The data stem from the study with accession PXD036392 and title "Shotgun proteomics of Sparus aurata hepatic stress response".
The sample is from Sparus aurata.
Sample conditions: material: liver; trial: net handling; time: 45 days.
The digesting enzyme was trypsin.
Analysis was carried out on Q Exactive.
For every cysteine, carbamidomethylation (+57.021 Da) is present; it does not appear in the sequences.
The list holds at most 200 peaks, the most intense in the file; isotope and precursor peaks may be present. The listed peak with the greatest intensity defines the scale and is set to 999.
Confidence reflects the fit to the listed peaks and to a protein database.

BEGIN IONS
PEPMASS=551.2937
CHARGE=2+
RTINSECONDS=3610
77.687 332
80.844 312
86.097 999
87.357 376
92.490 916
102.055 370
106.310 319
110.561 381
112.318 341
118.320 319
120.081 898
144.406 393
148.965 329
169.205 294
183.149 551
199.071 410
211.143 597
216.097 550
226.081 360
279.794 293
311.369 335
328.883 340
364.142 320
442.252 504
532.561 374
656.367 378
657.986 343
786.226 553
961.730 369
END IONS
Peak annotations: 86.097 immonium L/I, 102.055 immonium E, 199.071 b2-NH3, 216.097 b2
Peptide call: TNLSEPVDVK
Match confidence: possible, 60%
Runners-up: none of these (possible, 40%)